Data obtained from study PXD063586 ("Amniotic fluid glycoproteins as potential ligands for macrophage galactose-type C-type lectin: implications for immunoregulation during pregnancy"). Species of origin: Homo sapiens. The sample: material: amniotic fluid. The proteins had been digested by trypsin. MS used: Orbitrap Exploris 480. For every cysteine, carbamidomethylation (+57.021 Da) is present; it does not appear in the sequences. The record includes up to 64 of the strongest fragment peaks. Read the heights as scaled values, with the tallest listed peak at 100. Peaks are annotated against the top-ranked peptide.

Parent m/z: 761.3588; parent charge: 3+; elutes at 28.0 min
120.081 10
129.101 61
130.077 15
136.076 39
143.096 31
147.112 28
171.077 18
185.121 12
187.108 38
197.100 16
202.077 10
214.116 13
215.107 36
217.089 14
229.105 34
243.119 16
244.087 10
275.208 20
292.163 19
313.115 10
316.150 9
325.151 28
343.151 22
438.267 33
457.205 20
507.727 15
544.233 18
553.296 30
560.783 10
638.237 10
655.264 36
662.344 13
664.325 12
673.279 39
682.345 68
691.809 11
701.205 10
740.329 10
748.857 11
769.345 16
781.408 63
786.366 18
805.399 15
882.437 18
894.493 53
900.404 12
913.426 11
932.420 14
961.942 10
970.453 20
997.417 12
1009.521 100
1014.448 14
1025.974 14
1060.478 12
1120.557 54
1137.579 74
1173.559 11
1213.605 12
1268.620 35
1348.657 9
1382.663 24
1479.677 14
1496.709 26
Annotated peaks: 147.112 = y(1), 275.208 = y(2), 438.267 = y(3), 553.296 = y(4), 682.345 = y(5), 781.408 = y(6), 894.493 = y(7), 1009.521 = y(8), 1137.579 = y(9), 1268.620 = y(10), 1382.663 = y(11), 1496.709 = y(12), 748.857 = y(12)++, 805.399 = y(13)++, 970.453 = y(16)++, 457.205 = b(4), 544.233 = b(5), 673.279 = b(6), 786.366 = b(7), 900.404 = b(8), 1014.448 = b(9), 129.101 = y(1)-H2O, 664.325 = y(5)-H2O, 1120.557 = y(9)-NH3, 560.783 = y(9)-NH3++, 1479.677 = y(12)-NH3, 961.942 = y(16)-NH3++, 1025.974 = y(17)-NH3++, 325.151 = b(3)-H2O, 655.264 = b(6)-H2O, 997.417 = b(9)-NH3, 187.108 = a(2), 292.163 = internal-YK, 136.076 = Imm-Y
Best hit: [+26.0157]-TSQNSELNNMQDLVEDYKK (prob. 0.85)
PTMs: an acetaldehyde adduct on the N-terminus
Precursor mass error: +0.6 ppm
Protein: Keratin, type II cytoskeletal 2 epidermal (KRT2, P35908)
Measured neutral mass: 2281.055 Da
Residues whose order the peaks leave open: T1-Q3